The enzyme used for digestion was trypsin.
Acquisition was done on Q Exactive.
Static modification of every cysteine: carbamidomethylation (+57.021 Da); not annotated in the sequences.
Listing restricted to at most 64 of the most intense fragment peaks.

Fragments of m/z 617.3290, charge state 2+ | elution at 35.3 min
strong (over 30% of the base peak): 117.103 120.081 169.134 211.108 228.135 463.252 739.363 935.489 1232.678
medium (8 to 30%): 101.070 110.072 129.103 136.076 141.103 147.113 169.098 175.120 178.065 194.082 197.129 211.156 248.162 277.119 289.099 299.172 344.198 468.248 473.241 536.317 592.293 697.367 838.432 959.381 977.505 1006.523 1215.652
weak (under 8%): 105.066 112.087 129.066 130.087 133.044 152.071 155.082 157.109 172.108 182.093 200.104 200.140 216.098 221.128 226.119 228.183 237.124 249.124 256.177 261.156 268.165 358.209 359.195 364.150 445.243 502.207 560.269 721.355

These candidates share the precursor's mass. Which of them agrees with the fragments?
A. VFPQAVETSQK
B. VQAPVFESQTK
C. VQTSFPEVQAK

B (VQAPVFESQTK). Totals of matched b and y ions: 4 for A, 11 for B and 3 for C.

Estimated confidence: 99%
Peak assignments:
- imm(Q), 101.070
- imm(F), 120.081
- y1-H2O, 129.103
- y1-NH3, 130.087
- int AP-CO, 141.103
- y1, 147.113
- int AP, 169.098
- int PV-CO, 169.134
- int QA-CO, 172.108
- int PV, 197.129
- int QA, 200.104
- a2, 200.140
- b2-NH3, 211.108
- int SQ, 216.098
- b2, 228.135
- y2, 248.162
- int FE-CO, 249.124
- int APV, 268.165
- int FE, 277.119
- b3, 299.172
- int PVF, 344.198
- y3-H2O, 358.209
- y3-NH3, 359.195
- int FES, 364.150
- y4-H2O, 445.243
- y4, 463.252
- y8^2+, 468.248
- int PVFE, 473.241
- int PVFES, 560.269
- y5, 592.293
- y6-H2O, 721.355
- y6, 739.363
- y7, 838.432
- y8, 935.489
- y9, 1006.523